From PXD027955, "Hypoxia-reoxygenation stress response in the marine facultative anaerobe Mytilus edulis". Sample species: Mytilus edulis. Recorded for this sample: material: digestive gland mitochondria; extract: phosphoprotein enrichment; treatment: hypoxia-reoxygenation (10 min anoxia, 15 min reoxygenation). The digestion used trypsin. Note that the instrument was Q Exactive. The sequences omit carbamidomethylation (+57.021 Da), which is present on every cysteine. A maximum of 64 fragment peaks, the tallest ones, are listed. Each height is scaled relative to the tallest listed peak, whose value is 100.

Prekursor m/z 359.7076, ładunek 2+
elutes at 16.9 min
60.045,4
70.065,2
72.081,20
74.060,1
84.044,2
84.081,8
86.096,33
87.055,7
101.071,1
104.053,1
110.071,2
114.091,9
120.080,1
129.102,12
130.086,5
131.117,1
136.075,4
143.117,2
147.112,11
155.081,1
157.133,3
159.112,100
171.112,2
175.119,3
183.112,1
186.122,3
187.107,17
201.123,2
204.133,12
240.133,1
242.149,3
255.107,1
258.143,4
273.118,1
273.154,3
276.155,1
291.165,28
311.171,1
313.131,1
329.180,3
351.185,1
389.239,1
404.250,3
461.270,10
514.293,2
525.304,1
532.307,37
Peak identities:
159.112 → a2
532.307 → y6
86.096 → immonium L/I
291.165 → y3
72.081 → immonium V
187.107 → b2
204.133 → y2
129.102 → y1-18
147.112 → y1
461.270 → y5
84.081 → immonium K-17
130.086 → y1-17
60.045 → a1
258.143 → b3
242.149 → internal AGI
186.122 → y2-18
404.250 → y4
329.180 → internal AGIS
273.154 → y3-18
201.123 → internal IS
514.293 → y6-18
143.117 → internal VA-28
171.112 → internal VA
240.133 → b3-18
183.112 → internal IS-18
Candidate: SVAGISGK
Conf.: 0.99
Modifications: none; Calculated mass: 717.4021 Da; Share of listed intensity explained: 87%; Backbone bonds with an ion: 6 of 7; Species: Mytilus edulis; Order not fixed by the main ion series: S1-V2